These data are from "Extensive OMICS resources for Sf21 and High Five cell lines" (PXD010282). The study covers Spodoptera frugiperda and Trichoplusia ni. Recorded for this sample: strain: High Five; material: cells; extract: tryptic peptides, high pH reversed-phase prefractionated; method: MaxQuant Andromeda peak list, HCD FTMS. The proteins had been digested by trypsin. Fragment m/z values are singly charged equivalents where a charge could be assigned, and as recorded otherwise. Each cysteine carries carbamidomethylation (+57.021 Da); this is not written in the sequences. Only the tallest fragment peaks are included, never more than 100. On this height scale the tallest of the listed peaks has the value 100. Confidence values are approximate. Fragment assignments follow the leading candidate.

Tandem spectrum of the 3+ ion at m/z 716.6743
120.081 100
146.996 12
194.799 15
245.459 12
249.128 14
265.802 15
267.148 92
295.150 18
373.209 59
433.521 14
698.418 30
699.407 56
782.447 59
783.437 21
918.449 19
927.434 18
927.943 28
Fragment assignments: 120.08 (imm F); 267.15 (a2+); 295.15 (b2+); 373.21 (y3+); 782.45 (y7+); 918.45 (y16-H2O++); 927.43 (y16++); 927.94 (b16-H2O++)
Sequence: FFENAM[+15.9949]EESHKPSPKPEK
Estimated probability: 60%
Also possible: other [40%]